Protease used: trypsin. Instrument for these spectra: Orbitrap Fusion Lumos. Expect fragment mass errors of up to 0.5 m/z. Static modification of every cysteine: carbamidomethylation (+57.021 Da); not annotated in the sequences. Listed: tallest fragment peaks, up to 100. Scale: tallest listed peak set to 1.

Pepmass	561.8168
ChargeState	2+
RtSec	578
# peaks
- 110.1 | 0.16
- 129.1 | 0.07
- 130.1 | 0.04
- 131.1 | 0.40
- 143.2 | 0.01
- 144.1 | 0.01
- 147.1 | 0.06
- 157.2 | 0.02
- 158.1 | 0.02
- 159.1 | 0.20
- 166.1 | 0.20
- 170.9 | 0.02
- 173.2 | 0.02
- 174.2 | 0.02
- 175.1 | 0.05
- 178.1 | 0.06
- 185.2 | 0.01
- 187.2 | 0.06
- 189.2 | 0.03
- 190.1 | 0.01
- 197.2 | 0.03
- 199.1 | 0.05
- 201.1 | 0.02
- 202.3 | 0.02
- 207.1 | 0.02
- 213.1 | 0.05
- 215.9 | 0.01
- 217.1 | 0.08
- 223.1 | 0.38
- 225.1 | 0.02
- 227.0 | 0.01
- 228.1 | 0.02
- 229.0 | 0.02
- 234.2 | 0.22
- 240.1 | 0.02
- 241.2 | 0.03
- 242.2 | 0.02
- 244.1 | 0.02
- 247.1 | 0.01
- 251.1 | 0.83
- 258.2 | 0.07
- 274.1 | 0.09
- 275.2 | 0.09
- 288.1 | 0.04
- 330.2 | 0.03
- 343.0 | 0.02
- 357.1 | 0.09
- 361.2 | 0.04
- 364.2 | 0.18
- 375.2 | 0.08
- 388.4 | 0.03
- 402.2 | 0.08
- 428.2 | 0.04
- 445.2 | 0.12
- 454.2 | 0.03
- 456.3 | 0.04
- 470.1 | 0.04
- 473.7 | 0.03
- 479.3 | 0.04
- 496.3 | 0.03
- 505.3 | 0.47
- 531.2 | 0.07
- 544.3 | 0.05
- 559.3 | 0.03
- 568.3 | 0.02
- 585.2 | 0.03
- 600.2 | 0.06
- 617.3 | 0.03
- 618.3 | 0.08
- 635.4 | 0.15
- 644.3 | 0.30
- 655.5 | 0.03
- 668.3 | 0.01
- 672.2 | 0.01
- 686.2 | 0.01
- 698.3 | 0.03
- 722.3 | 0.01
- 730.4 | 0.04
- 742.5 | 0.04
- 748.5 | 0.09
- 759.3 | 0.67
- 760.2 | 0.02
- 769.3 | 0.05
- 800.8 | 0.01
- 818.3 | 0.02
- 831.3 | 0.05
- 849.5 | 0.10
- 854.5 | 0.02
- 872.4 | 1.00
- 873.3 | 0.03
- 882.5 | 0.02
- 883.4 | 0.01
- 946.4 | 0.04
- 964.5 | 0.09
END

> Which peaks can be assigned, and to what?
175.1 -> y(1) +R, 288.1 -> y(2) +L, 402.2 -> y(3) +N, 531.2 -> y(4) +E, 644.3 -> y(5) +I, 759.3 -> y(6) +D, 872.4 -> y(7) +I, 505.3 -> y(8)++ +H, 251.1 -> b(2) +LH, 364.2 -> b(3) +I, 479.3 -> b(4) +D, 158.1 -> y(1)-NH3, 818.3 -> b(7)-NH3, 223.1 -> a(2), 110.1 -> imm. H, 760.2 -> y(6) iso1, 873.3 -> y(7) iso1

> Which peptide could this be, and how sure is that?
LHIDIENLR (99%)

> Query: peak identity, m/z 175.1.
m/z 175.1 corresponds to y(1), i.e. the last residue (R), charge 1+.

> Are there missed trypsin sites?
No, none.

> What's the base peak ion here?
The ion observed at m/z 872.4 is y(7). It represents the last 7 residues (IDIENLR), charge 1+.